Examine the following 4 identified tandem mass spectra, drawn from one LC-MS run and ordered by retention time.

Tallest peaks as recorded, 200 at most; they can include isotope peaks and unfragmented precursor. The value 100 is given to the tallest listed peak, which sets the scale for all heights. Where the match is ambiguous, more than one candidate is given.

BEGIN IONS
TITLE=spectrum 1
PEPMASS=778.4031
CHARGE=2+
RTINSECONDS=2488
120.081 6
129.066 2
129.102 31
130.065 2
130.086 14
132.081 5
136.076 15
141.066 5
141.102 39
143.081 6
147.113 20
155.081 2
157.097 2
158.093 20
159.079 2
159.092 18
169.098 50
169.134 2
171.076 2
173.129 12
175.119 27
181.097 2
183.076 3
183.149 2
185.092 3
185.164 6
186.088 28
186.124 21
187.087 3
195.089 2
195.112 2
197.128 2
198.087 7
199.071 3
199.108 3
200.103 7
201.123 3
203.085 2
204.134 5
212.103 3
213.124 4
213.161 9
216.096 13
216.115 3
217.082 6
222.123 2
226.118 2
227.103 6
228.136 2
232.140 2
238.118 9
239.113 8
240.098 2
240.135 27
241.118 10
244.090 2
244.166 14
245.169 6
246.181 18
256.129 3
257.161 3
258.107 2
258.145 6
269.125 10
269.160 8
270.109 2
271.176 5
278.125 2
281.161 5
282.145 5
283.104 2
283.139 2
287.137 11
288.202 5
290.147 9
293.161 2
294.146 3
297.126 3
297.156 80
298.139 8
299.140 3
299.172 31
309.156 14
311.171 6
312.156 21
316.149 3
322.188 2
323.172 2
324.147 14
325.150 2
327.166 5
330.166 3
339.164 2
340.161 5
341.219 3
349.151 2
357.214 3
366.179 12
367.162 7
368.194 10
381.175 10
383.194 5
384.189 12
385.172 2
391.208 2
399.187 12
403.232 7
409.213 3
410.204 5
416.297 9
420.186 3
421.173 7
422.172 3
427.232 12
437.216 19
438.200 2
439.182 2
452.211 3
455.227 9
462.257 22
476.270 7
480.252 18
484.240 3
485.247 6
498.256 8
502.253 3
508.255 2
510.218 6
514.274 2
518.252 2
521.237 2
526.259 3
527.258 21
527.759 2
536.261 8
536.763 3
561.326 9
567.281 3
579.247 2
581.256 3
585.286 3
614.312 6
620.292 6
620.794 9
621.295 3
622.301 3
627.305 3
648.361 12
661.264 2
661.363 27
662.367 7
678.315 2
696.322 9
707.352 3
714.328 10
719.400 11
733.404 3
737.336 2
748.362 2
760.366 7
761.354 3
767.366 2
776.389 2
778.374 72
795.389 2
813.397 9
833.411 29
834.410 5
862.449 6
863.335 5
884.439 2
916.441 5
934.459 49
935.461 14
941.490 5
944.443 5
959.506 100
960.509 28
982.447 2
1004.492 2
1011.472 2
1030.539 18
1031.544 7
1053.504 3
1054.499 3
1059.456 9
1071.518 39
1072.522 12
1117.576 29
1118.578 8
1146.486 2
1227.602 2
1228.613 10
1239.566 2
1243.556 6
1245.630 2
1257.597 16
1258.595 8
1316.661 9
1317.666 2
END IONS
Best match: AAPAQSAPE(me)ASVSEVK (confidence 0.90)
Elemental formula: C66H110N18O25
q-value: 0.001
From protein: Chemotaxis protein CheA (cheA, F7IW68)
Species: Treponema denticola
What each peak is:
959.506 y9
297.156 internal-PAQ
129.102 y1-H2O
1117.576 y11
960.509 y9 iso1
240.135 b3
462.257 y4
312.156 internal-APE(me)
147.113 y1
1030.539 y10
480.252 y9++
246.181 y2
130.086 y1-NH3
648.361 y6
384.189 internal-PAQS
399.187 internal-SAPE(me)
719.400 y7
287.137 internal-AQS
1228.613 y12-NH3
269.125 internal-AQS-H2O
368.194 internal-APAQ
561.326 y5
238.118 internal-SAP-H2O
455.227 internal-PAQSA
1316.661 y13
1118.578 y11 iso1
498.256 internal-PE(me)ASV
298.139 internal-VSE-H2O
1031.544 y10 iso1
143.081 b2
862.449 y8
311.171 b4
258.145 internal-ASV
614.312 y12-H2O++
941.490 y9-H2O
383.194 internal-APE(me)A
585.286 internal-PE(me)ASVS
357.214 y3-H2O
256.129 internal-SAP
294.146 internal-APE(me)-H2O
526.259 b6
299.140 internal-VSE-H2O iso1
316.149 internal-VSE
1245.630 y12
1317.666 y13 iso1
222.123 b3-H2O
293.161 b4-H2O
508.255 b6-H2O

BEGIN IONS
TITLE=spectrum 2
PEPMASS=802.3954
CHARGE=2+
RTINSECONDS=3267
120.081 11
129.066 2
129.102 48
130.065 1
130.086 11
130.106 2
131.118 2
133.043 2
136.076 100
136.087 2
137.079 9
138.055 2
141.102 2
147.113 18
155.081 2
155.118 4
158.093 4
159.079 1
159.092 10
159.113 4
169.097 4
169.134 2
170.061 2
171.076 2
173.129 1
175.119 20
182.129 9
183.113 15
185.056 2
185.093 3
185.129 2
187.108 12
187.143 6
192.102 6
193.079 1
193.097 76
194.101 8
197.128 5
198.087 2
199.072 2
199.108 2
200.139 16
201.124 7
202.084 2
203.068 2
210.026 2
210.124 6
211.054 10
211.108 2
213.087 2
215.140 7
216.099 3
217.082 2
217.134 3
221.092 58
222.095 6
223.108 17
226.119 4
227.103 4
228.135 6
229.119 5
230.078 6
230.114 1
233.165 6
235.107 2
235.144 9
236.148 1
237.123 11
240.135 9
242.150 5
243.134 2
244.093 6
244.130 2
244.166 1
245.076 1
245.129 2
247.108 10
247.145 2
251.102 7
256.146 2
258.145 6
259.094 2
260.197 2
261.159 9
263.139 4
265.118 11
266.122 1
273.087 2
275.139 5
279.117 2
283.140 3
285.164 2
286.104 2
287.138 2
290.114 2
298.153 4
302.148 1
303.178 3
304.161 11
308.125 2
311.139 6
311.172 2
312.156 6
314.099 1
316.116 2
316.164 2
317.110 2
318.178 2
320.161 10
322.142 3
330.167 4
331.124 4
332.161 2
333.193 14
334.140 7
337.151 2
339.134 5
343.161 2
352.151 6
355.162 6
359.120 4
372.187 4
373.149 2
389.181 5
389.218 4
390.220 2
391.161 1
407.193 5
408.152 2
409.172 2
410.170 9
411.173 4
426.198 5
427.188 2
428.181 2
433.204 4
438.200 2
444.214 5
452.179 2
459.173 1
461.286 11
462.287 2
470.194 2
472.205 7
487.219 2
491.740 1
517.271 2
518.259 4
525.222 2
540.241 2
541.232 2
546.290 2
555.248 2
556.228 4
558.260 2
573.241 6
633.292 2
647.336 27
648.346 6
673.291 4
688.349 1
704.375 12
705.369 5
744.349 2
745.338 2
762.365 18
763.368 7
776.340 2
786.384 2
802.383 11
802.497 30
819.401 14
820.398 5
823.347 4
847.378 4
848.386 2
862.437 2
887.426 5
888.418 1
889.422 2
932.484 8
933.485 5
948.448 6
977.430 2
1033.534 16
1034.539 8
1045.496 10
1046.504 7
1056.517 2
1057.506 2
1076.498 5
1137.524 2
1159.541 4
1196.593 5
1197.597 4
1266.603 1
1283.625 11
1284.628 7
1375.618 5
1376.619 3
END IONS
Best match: GYVSYTLDNEKWK with an M+1 precursor (confidence 0.99)
Elemental formula: C74H107N17O23
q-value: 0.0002
From protein: YD repeat protein (TDE_1558, Q73MF0)
Species: Treponema denticola
What each peak is:
136.076 imm(Y)
193.097 a2
221.092 b2
129.102 y1-H2O
147.113 y1
223.108 internal-SY-CO
1033.534 y8
819.401 y6
333.193 y2
187.108 internal-VS
704.375 y5
130.086 y1-NH3
461.286 y3
1283.625 y10
265.118 internal-YT
237.123 internal-YT-CO
159.092 imm(W)
247.108 internal-YT-H2O
320.161 b3
137.079 imm(Y) iso1
235.144 internal-YV-CO
240.135 internal-EK-H2O
932.484 y7
1034.539 y8 iso1
194.101 a2 iso1
215.140 internal-TL
334.140 internal-SYT-H2O
1284.628 y10 iso1
251.102 internal-SY
472.205 internal-LDNE
201.124 internal-LD-CO
230.078 internal-DN
352.151 internal-SYT
258.145 internal-EK
222.095 b2 iso1
187.143 internal-TL-CO
244.093 internal-NE
312.156 internal-TLD-H2O
389.181 b4-H2O
933.485 y7 iso1
407.193 b4
1196.593 y9
197.128 internal-TL-H2O
229.119 internal-LD
820.398 y6 iso1
169.097 internal-VS-H2O
1197.597 y9 iso1
372.187 internal-NEK
330.167 internal-TLD
359.120 internal-DNE
263.139 internal-YV
159.113 internal-VS-CO
216.099 internal-NE-CO
130.106 y1-H2O iso1
462.287 y3 iso1
202.084 internal-DN-CO
487.219 internal-DNEK
343.161 internal-LDN
316.164 y2-NH3
517.271 y8++
266.122 internal-YT iso1
236.148 internal-YV-CO iso1
1266.603 y10-NH3
302.148 b3-H2O

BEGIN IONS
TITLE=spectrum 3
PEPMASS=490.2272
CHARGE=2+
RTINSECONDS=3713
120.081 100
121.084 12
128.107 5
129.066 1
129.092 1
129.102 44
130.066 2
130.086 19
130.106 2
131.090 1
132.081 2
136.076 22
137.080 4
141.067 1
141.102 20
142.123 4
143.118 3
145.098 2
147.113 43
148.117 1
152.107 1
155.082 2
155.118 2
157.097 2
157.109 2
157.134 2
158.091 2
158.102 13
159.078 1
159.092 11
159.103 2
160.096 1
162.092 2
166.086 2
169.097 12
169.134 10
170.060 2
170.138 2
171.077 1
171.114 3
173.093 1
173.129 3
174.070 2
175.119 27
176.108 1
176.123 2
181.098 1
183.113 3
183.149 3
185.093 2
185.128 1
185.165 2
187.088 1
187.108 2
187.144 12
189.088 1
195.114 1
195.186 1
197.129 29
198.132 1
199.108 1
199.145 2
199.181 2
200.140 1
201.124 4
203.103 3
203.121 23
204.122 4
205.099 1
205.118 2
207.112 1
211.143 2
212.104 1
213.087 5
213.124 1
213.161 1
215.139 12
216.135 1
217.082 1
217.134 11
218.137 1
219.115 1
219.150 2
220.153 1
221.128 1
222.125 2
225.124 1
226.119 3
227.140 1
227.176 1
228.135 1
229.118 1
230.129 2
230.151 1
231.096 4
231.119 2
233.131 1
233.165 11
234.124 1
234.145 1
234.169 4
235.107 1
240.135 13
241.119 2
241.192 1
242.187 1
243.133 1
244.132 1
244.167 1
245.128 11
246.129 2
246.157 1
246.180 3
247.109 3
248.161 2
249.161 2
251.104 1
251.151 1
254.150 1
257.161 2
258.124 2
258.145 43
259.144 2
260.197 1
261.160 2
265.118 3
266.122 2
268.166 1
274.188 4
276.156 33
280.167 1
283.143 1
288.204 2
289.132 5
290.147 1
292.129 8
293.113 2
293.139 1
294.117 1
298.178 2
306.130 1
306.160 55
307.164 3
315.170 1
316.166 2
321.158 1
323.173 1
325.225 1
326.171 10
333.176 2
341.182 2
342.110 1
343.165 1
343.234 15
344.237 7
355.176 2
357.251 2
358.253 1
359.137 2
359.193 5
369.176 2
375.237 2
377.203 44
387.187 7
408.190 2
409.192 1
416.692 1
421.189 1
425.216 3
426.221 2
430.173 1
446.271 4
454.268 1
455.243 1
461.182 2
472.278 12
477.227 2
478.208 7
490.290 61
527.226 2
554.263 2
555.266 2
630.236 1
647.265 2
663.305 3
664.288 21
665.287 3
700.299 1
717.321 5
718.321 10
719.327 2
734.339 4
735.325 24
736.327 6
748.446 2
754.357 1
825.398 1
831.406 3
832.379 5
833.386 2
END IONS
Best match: FPAWGN(deam)MR (confidence 0.99)
Elemental formula: C45H62N12O11S
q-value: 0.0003
From protein: Oligopeptide/dipeptide ABC transporter, periplasmic peptide-binding protein, putative (TDE_0985, Q73P15)
Species: Treponema denticola
What each peak is:
120.081 imm(F)
306.160 y2
175.119 y1
735.325 y6
664.288 y5
121.084 imm(F) iso1
159.092 imm(W)
217.134 a2
245.128 b2
478.208 y4
736.327 y6 iso1
832.379 y7
289.132 y2-NH3
231.096 y4-NH3++
307.164 y2 iso1
665.287 y5 iso1
158.091 y1-NH3
359.137 internal-WGN(deam)
647.265 y5-NH3
316.166 b3
246.129 b2 iso1
157.109 y1-H2O
527.226 internal-PAWGN(deam)
461.182 y4-NH3
355.176 internal-PAW
176.123 y1 iso1
833.386 y7 iso1
421.189 y3
416.692 y7++
160.096 imm(W) iso1
430.173 internal-AWGN(deam)
218.137 a2 iso1

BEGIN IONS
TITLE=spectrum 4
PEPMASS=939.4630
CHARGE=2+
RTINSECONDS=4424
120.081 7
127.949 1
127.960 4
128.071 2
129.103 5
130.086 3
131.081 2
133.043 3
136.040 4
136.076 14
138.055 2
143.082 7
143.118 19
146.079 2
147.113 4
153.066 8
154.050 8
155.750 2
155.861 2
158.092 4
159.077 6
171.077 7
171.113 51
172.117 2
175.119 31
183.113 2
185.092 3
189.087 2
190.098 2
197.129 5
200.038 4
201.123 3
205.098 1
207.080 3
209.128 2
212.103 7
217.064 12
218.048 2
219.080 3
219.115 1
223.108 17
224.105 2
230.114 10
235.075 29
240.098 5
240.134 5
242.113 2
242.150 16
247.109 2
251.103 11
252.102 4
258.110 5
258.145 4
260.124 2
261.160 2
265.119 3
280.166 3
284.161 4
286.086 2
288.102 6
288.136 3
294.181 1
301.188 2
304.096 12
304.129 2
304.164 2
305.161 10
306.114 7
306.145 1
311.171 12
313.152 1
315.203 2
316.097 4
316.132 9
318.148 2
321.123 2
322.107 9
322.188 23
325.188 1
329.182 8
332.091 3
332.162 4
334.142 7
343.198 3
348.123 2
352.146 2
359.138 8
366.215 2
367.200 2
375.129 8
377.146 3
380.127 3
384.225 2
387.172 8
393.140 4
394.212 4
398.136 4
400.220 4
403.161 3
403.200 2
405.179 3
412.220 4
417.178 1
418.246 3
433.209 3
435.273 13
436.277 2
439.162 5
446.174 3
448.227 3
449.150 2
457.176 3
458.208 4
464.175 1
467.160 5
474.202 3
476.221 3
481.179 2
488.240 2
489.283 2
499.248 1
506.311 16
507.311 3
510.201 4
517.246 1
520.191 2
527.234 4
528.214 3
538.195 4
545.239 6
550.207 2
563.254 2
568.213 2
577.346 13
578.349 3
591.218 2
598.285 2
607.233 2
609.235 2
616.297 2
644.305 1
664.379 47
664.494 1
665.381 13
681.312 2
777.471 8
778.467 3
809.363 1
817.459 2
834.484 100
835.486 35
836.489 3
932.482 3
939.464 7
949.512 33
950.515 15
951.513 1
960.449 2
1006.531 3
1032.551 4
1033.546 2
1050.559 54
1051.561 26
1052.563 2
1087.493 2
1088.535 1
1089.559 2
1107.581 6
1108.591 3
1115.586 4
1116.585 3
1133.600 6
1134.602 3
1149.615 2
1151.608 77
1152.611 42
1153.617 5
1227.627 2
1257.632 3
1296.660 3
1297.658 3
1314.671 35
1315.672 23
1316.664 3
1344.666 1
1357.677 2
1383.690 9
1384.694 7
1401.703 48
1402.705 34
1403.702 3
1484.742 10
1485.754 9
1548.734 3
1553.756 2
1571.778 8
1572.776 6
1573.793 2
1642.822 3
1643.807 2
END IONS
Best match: VAASM(ox)SYTTDGISAAIFR with an M+1 precursor (confidence 0.99)
Elemental formula: C81H129N21O28S
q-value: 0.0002
From protein: M18 family aminopeptidase (TDE_0829, Q73PH0)
Species: Treponema denticola
What each peak is:
834.484 y8
1151.608 y11
1050.559 y10
171.113 b2
1401.703 y13
664.379 y6
1152.611 y11 iso1
835.486 y8 iso1
1314.671 y12
1402.705 y13 iso1
949.512 y9
175.119 y1
235.075 internal-SM(ox)
1051.561 y10 iso1
1315.672 y12 iso1
322.188 y2
143.118 a2
223.108 internal-SY-CO
242.150 b3
506.311 y4
950.515 y9 iso1
136.076 imm(Y)
665.381 y6 iso1
577.346 y5
435.273 y3
304.096 internal-SM(ox)S-H2O
217.064 internal-SM(ox)-H2O
311.171 b4-H2O
251.103 internal-SY
305.161 y2-NH3
230.114 internal-AAS
1484.742 y14-CH4SO
1485.754 y14-CH4SO iso1
1383.690 y13-H2O
322.107 internal-SM(ox)S
777.471 y7
329.182 b4
1571.778 y15-CH4SO
212.103 internal-AAS-H2O
1384.694 y13-H2O iso1
120.081 imm(F)
306.114 internal-ASM(ox)
143.082 internal-AA
1572.776 y15-CH4SO iso1
159.077 internal-AS
1133.600 y11-H2O
288.102 internal-ASM(ox)-H2O
545.239 b6-H2O
240.134 internal-GIS-H2O
1153.617 y11 iso2
412.220 b5-CH4SO
398.136 internal-M(ox)SY
458.208 b5-H2O
258.145 internal-GIS
158.092 y1-NH3
1032.551 y10-H2O
448.227 a5
1134.602 y11-H2O iso1
476.221 b5
418.246 y3-NH3
578.349 y5 iso1
1296.660 y12-H2O
507.311 y4 iso1
778.467 y7 iso1
1403.702 y13 iso2
932.482 y9-NH3
201.123 internal-IS
343.198 internal-ISAA
207.080 internal-SM(ox)-CO
265.119 internal-YT
1548.734 y14
836.489 y8 iso2
380.127 internal-M(ox)SY-H2O
1297.658 y12-H2O iso1
1316.664 y12 iso2
247.109 internal-YT-H2O
261.160 internal-IF
1052.563 y10 iso2
436.277 y3 iso1
183.113 internal-IS-H2O
817.459 y8-NH3
172.117 b2 iso1
563.254 b6
1033.546 y10-H2O iso1
489.283 y4-NH3
131.081 internal-AS-CO
301.188 a4
1573.793 y15-CH4SO iso2
951.513 y9 iso2

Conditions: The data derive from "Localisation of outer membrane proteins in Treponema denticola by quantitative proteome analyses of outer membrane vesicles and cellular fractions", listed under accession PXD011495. Organism of origin: Treponema denticola ATCC 35405. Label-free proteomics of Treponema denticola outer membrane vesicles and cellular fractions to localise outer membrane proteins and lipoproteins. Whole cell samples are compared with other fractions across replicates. Sample details: strain: ATCC 35405. enzyme=trypsin. Fragmentation: HCD; instrument: Q Exactive.